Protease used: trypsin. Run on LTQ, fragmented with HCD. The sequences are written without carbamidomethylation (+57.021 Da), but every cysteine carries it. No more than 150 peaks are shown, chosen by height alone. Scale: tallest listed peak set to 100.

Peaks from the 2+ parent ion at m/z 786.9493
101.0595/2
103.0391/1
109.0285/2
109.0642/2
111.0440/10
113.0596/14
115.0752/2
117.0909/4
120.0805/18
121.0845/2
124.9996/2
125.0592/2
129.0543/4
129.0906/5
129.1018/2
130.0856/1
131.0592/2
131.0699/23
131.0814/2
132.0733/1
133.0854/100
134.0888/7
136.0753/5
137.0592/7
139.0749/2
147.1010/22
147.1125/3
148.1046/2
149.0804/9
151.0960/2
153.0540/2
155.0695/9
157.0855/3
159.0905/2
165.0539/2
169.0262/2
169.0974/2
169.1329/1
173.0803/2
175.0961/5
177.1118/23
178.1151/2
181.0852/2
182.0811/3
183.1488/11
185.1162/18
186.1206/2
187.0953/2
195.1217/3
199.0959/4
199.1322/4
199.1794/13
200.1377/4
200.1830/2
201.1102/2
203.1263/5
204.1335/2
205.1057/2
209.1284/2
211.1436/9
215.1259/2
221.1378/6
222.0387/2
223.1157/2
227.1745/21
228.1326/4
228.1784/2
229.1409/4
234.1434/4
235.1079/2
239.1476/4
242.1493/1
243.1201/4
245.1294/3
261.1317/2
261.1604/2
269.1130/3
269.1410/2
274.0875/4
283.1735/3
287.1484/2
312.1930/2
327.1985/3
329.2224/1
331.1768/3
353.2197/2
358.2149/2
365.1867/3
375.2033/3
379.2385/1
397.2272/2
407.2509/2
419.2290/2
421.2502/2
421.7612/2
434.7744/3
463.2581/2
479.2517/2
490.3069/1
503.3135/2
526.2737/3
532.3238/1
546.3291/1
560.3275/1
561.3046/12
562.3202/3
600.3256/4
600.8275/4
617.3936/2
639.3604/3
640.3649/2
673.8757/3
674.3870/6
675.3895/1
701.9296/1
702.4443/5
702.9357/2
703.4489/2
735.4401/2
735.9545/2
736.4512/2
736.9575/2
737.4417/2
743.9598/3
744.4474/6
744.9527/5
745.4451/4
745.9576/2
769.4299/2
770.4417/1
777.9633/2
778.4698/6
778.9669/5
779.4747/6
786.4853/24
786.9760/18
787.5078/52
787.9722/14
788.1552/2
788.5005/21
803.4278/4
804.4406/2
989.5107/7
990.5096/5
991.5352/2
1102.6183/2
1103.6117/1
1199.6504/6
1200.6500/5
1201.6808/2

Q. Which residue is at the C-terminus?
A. Residue: lysine (K).

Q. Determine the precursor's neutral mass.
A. The m/z less the proton mass (1.00728), all multiplied by 2, is 1571.884 Da.

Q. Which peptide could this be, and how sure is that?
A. LLFPLWELPVMSK - confident, 99%

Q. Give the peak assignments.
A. 120.0805: imm F, 121.0845: imm F iso1, 129.1018: y1-H2O, 130.0856: y1-NH3, 147.1125: y1, 159.0905: imm W, 199.1794: a2, 200.1830: a2 iso1, 227.1745: b2, 228.1784: b2 iso1, 234.1434: y2, 365.1867: y3, 561.3046: y5, 600.3256: y10 2+, 600.8275: y10 2+ iso1, 674.3870: y6, 675.3895: y6 iso1, 803.4278: y7, 989.5107: y8, 990.5096: y8 iso1, 1199.6504: y10, 1200.6500: y10 iso1

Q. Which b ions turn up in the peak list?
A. b2.

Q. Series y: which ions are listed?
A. y1, y2, y3, y5, y6, y7, y8 and y10.